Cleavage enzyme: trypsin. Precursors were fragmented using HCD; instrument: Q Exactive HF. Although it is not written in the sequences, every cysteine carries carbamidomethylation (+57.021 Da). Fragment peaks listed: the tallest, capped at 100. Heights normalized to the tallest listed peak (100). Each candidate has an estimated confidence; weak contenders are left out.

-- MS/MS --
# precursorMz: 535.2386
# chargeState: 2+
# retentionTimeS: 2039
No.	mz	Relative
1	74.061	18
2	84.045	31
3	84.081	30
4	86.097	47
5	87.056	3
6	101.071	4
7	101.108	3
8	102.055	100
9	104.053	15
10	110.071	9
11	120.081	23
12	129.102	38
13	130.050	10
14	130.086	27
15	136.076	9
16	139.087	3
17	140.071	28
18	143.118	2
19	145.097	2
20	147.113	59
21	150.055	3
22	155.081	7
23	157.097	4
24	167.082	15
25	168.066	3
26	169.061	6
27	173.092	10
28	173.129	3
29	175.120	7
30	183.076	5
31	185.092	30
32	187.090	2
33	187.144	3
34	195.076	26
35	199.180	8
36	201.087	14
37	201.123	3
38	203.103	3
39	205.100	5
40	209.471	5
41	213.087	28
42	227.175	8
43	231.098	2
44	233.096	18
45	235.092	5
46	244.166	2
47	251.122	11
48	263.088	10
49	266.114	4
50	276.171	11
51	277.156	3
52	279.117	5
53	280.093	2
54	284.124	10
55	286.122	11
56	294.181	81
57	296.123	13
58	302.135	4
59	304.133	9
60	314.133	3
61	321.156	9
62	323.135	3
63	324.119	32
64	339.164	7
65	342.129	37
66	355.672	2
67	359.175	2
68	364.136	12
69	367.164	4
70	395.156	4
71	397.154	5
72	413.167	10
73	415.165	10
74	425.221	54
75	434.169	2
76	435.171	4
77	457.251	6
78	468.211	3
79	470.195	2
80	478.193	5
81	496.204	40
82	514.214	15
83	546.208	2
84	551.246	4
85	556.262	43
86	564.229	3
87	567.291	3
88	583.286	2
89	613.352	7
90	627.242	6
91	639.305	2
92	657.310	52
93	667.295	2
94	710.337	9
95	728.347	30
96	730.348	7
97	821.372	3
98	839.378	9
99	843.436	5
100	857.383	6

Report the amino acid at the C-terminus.
Lysine, written K.

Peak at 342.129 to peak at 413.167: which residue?
The observed gap, 71.038, agrees with the residue mass of alanine (A), 71.037.

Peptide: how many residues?
It has 9 residues.

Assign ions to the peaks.
74.06 (immonium T) | 84.05 (a(1)) | 84.08 (immonium K-17) | 101.07 (immonium Q) | 101.11 (immonium K) | 102.06 (immonium E) | 104.05 (immonium M) | 120.08 (immonium F) | 129.10 (y(1)-18) | 130.09 (y(1)-17) | 145.10 (int(AT-28)) | 147.11 (y(1)) | 155.08 (int(AT-18)) | 173.09 (int(AT)) | 183.08 (int(EA-18)) | 185.09 (a(2)) | 195.08 (b(2)-18) | 201.09 (int(EA)) | 203.10 (int(TE-28)) | 205.10 (int(TM-28)) | 213.09 (b(2)) | 231.10 (int(TE)) | 233.10 (int(TM)) | 235.09 (int(MM-28)) | 251.12 (int(MF-28)) | 263.09 (int(MM)) | 276.17 (y(2)-18) | 277.16 (y(2)-17) | 279.12 (int(MF)) | 284.12 (int(TEA-18)) | 286.12 (int(ATM-18)) | 294.18 (y(2)) | 302.14 (int(TEA)) | 304.13 (int(ATM)) | 314.13 (a(3)) | 324.12 (b(3)-18) | 342.13 (b(3)) | 355.67 (y(6)-18^2+) | 364.14 (int(TMM)) | 395.16 (b(4)-18) | 413.17 (b(4)) | 425.22 (y(3)) | 435.17 (int(ATMM)) | 496.20 (b(5)-18) | 514.21 (b(5)) | 556.26 (y(4)) | 627.24 (b(6)-18) | 639.31 (y(5)-18) | 657.31 (y(5)) | 710.34 (y(6)-18) | 728.35 (y(6)) | 839.38 (y(7)-18) | 857.38 (y(7))

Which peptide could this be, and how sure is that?
[Gln->pyro-Glu]-QTEATMMFK
Assignment confidence: 99%

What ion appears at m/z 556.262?
m/z 556.262 is due to y(4), that is, the last 4 residues (MMFK), charge 1+.

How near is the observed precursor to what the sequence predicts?
+0.6 ppm, based on a calculated m/z of 535.2383.

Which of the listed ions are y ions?
y1, y2, y3, y4, y5, y6 and y7.